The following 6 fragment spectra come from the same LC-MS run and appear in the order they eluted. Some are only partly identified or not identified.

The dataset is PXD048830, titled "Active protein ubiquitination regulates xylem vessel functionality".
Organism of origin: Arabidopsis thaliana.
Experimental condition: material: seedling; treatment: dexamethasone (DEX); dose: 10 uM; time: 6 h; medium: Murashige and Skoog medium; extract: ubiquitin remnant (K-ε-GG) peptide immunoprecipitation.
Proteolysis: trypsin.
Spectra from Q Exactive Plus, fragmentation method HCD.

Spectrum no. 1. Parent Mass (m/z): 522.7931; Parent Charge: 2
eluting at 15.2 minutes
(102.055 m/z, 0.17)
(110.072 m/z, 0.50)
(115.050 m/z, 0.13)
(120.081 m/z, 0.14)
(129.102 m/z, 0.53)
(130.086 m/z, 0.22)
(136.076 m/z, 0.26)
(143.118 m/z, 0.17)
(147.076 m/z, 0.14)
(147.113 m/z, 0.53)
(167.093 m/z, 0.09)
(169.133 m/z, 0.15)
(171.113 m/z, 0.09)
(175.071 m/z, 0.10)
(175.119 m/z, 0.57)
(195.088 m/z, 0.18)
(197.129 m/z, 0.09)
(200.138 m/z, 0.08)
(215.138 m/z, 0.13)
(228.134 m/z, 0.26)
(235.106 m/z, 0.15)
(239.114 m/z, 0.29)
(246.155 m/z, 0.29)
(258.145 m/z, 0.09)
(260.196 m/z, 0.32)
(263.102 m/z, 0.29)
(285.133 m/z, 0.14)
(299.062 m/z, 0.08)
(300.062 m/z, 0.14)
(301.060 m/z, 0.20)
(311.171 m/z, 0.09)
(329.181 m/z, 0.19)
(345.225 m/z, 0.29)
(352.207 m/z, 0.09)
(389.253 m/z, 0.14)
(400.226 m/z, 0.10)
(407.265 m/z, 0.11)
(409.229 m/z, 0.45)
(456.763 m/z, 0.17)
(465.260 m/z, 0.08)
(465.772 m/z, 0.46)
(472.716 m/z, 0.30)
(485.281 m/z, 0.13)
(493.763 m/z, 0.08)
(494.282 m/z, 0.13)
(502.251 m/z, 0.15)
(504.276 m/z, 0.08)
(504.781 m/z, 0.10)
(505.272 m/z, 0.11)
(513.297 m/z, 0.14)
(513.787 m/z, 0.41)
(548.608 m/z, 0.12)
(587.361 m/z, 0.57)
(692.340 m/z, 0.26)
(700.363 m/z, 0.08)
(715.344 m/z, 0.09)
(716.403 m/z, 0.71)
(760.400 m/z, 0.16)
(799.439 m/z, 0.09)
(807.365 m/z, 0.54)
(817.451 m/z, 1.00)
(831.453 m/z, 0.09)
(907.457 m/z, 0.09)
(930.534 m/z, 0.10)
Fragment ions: 102.055 imm(E) | 115.050 b2 | 143.118 GL-CO internal | 171.113 GL internal | 175.119 y1 | 197.129 LT-H2O internal | 200.138 a3 | 215.138 LT internal | 228.134 b3 | 246.155 y2 | 311.171 b4-H2O | 329.181 b4 | 345.225 y3 | 409.229 y6++ | 456.763 y7-H2O++ | 465.772 y7++ | 485.281 y8-H2O++ | 494.282 y8++ | 513.787 precursor-H2O++ | 587.361 y4 | 700.363 b6 | 716.403 y5 | 817.451 y6 | 930.534 y7
Assignment: GGLTEK[GG]VAR, very strong
Bonds covered: 8 of 8 | Order not shown by the fragments: none

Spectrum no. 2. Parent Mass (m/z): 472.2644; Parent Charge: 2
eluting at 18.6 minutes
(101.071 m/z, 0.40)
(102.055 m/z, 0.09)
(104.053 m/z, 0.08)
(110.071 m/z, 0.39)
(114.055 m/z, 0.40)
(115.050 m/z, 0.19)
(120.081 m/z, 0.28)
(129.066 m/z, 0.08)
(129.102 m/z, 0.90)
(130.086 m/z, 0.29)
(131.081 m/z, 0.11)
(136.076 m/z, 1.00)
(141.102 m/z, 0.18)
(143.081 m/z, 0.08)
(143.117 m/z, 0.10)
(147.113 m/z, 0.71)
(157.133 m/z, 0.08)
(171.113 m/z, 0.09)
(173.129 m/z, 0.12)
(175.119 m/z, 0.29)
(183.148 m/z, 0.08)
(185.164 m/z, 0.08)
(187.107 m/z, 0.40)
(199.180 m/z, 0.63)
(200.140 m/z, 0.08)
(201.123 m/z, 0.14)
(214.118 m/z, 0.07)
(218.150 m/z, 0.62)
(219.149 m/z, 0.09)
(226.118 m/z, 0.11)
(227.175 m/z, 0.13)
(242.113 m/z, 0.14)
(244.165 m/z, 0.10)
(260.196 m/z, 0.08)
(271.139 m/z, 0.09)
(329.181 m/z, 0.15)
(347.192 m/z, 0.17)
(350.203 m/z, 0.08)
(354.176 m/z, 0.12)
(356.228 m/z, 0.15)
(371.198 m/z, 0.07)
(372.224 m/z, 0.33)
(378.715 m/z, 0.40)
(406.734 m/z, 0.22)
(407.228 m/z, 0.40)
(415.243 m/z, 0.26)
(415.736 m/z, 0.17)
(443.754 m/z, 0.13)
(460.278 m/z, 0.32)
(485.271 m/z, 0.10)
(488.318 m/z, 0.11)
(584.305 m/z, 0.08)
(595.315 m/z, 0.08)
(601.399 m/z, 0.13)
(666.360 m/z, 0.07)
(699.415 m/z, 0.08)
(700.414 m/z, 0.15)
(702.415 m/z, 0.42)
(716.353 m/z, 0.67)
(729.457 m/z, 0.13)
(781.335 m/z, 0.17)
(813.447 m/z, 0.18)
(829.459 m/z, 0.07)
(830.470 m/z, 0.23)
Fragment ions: 101.071 imm(Q) | 102.055 imm(E) | 114.055 b1 | 129.102 y1-H2O | 130.086 y1-NH3 | 147.113 y1 | 200.140 y2-H2O | 201.123 y2-NH3 | 214.118 a2 | 218.150 y2 | 242.113 b2 | 329.181 y3-H2O | 347.192 y3 | 406.734 y6-H2O++ | 407.228 y6-NH3++ | 415.736 y6++ | 460.278 y4 | 485.271 K[GG]LE internal | 702.415 y5 | 813.447 y6-NH3 | 830.470 y6
Assignment: [Acetyl]-AQK[GG]LEAK, very strong
Bonds covered: 6 of 6 | Order not shown by the fragments: none

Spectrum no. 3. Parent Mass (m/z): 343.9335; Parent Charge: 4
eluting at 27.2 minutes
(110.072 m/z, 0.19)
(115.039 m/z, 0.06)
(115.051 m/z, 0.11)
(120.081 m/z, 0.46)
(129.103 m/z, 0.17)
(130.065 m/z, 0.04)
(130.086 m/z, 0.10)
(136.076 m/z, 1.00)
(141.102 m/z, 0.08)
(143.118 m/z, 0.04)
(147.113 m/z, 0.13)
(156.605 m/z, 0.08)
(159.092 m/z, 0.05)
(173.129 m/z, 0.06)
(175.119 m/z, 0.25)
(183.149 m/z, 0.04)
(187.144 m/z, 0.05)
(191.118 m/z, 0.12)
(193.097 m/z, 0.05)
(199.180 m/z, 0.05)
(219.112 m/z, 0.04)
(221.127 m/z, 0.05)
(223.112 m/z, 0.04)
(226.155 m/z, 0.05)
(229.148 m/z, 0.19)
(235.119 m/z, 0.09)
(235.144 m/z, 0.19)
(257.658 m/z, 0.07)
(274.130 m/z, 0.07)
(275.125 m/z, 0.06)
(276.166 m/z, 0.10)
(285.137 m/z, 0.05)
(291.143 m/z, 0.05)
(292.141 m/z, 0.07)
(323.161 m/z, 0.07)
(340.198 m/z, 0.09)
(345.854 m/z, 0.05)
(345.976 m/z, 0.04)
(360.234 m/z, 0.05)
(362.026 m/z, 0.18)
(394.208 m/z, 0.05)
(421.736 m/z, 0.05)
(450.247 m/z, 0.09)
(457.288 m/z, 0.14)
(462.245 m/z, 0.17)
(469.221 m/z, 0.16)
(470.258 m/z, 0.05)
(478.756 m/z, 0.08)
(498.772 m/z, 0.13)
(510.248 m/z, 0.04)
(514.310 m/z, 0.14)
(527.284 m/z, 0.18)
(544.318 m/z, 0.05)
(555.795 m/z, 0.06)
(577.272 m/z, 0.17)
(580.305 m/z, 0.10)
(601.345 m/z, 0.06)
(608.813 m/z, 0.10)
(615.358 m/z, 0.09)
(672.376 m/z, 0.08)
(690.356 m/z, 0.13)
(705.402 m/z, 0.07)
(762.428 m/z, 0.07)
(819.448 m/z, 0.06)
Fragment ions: 110.072 imm(H) | 120.081 imm(F) | 136.076 imm(Y) | 175.119 y1 | 191.118 FA-CO internal | 219.112 FA internal | 235.119 PH internal | 235.144 a2 | 257.658 y3++ | 285.137 HF internal | 292.141 GPH internal | 340.198 PK[GG] internal | 478.756 y7++ | 514.310 y3 | 527.284 y8++ | 555.795 y9++ | 601.345 y4 | 672.376 y5 | 819.448 y6
Assignment: VYGPHFASPK[GG]R, very strong
Bonds covered: 8 of 10 | Order not shown by the fragments: V1-Y2, P9-K10

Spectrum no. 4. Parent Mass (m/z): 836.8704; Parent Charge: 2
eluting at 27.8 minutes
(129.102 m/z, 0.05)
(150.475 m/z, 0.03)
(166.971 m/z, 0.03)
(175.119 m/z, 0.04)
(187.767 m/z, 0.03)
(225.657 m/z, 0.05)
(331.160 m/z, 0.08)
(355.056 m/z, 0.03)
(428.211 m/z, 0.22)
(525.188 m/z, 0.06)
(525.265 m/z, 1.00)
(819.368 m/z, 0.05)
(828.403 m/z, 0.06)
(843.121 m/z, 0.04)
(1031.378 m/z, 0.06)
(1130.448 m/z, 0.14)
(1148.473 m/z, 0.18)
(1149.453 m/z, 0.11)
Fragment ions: 331.160 y4 | 428.211 y5 | 525.265 y6 | 1031.378 b9-H2O | 1130.448 b10-H2O | 1148.473 b10
Assignment: DK[GG]SDSDDATVPPPSGA, weak

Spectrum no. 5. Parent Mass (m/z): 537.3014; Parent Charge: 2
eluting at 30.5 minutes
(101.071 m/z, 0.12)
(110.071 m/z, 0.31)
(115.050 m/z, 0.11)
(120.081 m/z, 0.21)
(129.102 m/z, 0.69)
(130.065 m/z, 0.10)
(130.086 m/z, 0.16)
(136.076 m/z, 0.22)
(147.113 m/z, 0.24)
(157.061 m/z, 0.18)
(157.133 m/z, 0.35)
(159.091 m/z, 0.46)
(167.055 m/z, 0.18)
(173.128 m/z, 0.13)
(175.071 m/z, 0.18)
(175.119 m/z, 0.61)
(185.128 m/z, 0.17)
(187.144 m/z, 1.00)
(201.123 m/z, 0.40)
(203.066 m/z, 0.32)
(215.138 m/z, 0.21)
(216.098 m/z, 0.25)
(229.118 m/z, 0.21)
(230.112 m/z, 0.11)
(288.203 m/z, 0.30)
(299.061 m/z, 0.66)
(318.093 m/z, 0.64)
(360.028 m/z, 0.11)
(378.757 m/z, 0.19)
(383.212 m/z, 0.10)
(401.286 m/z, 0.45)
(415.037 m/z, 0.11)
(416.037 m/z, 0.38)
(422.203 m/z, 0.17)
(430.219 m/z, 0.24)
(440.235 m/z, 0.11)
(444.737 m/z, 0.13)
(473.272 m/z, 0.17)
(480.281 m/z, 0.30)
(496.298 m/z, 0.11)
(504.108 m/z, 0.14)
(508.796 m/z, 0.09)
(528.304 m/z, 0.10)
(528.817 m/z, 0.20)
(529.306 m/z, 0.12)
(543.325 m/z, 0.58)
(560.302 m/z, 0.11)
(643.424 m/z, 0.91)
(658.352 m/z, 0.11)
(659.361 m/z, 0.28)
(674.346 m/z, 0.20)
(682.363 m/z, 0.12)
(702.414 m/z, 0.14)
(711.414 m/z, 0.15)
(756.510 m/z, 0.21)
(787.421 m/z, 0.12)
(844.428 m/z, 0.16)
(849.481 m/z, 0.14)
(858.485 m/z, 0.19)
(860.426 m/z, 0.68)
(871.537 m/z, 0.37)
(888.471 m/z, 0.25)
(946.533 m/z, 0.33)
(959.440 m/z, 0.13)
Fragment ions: 175.071 a2 | 175.119 y1 | 203.066 b2 | 288.203 y2 | 318.093 b3 | 378.757 y5++ | 401.286 y3 | 643.424 y4 | 756.510 y5 | 871.537 y6
Assignment: SDDIK[GG]ILR, very strong
Bonds covered: 6 of 7 | Order not shown by the fragments: S1-D2

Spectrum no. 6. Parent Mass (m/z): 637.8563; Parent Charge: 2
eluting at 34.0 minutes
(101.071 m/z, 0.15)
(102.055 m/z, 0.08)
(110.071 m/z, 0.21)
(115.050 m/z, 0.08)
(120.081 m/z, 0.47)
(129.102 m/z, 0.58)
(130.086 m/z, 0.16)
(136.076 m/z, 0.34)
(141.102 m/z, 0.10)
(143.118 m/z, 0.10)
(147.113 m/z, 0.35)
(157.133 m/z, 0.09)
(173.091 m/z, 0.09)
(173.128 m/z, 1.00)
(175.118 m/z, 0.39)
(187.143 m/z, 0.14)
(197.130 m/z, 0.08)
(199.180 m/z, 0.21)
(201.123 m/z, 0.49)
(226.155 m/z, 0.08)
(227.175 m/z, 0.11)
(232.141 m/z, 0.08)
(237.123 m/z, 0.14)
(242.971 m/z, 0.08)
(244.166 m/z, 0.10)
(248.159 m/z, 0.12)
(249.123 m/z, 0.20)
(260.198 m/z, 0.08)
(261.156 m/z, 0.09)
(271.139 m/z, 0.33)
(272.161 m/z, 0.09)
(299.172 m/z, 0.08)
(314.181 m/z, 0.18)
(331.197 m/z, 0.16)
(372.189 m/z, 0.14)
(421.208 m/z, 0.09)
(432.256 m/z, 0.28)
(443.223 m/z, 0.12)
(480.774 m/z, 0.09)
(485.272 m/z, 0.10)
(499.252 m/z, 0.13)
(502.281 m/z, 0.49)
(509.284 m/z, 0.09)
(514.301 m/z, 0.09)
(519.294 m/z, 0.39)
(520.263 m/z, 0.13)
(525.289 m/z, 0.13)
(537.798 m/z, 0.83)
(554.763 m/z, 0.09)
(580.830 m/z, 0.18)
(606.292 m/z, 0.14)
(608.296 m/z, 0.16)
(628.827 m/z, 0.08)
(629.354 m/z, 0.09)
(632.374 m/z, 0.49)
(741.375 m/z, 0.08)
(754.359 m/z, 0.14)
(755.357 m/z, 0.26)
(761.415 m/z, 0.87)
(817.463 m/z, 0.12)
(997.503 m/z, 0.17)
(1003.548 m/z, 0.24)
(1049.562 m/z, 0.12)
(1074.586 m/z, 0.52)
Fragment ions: 102.055 imm(E) | 173.128 a2 | 175.118 y1 | 201.123 b2 | 244.166 a3 | 272.161 b3 | 314.181 AK[GG] internal | 372.189 K[GG]E internal | 432.256 y4 | 443.223 AK[GG]E internal | 485.272 K[GG]EL internal | 502.281 y8++ | 514.301 b4 | 519.294 y5 | 537.798 y9++ | 632.374 y6 | 761.415 y7 | 1003.548 y8 | 1074.586 y9
Assignment: SIAK[GG]ELSGTVR, very strong
Bonds covered: 7 of 10 | Order not shown by the fragments: S1-I2, G8-V10